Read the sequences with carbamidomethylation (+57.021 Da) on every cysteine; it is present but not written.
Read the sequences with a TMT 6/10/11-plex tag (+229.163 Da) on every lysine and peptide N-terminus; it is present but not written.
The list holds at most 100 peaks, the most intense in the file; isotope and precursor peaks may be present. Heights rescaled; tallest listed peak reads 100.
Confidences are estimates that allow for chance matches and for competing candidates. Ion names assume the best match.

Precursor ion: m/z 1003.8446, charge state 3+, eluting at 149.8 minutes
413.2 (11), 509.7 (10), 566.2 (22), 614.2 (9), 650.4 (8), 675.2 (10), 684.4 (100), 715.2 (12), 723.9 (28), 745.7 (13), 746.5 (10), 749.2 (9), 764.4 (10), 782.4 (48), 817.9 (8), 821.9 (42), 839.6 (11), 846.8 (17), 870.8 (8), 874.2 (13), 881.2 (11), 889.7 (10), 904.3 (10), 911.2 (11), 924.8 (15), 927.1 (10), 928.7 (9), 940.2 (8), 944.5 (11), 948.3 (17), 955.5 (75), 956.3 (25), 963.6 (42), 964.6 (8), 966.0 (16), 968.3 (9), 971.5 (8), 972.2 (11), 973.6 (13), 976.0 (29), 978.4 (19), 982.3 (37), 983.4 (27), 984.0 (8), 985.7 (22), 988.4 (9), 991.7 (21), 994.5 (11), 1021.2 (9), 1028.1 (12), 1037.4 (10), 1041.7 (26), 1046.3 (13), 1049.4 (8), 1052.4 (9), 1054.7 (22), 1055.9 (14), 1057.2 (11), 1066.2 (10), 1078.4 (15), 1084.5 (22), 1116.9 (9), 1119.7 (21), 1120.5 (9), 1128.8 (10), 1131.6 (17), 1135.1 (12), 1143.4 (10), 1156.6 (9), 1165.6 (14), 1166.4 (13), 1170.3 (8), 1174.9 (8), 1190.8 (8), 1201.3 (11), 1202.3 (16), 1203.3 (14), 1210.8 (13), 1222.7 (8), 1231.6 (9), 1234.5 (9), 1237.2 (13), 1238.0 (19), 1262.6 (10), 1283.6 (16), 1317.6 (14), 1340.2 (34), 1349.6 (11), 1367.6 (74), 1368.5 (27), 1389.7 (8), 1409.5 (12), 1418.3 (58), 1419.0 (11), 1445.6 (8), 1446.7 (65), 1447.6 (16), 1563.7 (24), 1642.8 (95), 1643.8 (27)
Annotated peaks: 614.2 (y6) | 955.5 (y9) | 1084.5 (y10) | 1367.6 (y13) | 684.4 (y13 2+) | 1563.7 (y15) | 782.4 (y15 2+) | 846.8 (y16 2+) | 940.2 (y18 2+) | 746.5 (b6) | 1131.6 (b10) | 1317.6 (b12) | 1446.7 (b13) | 1642.8 (b15) | 821.9 (b15 2+) | 963.6 (b18 2+) | 1028.1 (b19 2+) | 1283.6 (b24 2+) | 1340.2 (b25 2+) | 1418.3 (b27 2+) | 1349.6 (y13-H2O) | 904.3 (y17 2+ or b8) | 956.3 (y9 M+1) | 1368.5 (y13 M+1) | 1447.6 (b13 M+1) | 1643.8 (b15 M+1)
ID: SSSALASANLADEPVPDAEPEDGLLGVR (90%)
Modifications: only the fixed ones
Theoretical neutral mass: 3008.5141 Da
Error: -0.7 ppm
Backbone bonds with an ion: 11 of 27
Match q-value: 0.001
From protein: Caskin-1 (CASKIN1, Q8WXD9)
Location: 953-980
Residues whose order the peaks leave open: S1-A6, S7-L10, A11-D12, P14-V15, P16-A18, P20-D22, G23-L24, G26-V27

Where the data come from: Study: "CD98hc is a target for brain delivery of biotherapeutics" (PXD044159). In terms of species, the sample is from Homo sapiens. The proteins were cleaved with trypsin. Tandem mass spectra were obtained on Orbitrap Fusion by means of CID fragmentation. Fragments were measured at unit resolution, so match them within 0.5 m/z.